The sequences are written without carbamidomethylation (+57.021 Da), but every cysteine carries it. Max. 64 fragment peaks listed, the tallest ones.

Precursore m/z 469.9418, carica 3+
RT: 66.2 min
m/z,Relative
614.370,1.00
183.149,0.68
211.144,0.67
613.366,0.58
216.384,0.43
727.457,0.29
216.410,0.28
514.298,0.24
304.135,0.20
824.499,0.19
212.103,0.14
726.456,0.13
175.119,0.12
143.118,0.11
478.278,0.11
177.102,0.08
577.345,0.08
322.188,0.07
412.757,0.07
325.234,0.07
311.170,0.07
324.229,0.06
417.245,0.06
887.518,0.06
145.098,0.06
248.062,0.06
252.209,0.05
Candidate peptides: {"AIHVGVIGFPNVGK": "fairly confident"}
Mass error: +0.1 ppm | Backbone bonds with an ion: 5 of 13 | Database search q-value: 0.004 | Source protein: Guanine nucleotide-binding protein-like 3 (GNL3, E1BMI6) | Residues: 253-266 | Observed mass: 1406.804 Da | Order taken from the database: A1-H3, V4-G5, I7-F9, N11-K14
Matched peaks:
322.188	b3
417.245	y4
478.278	b5
514.298	y5
577.345	b6

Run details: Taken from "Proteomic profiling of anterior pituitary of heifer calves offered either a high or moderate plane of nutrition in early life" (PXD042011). Species of origin: Bos taurus. Recorded for this sample: material: anterior pituitary; time: 21 weeks of age. Digestion was done with trypsin. These are HCD spectra acquired on Q Exactive HF.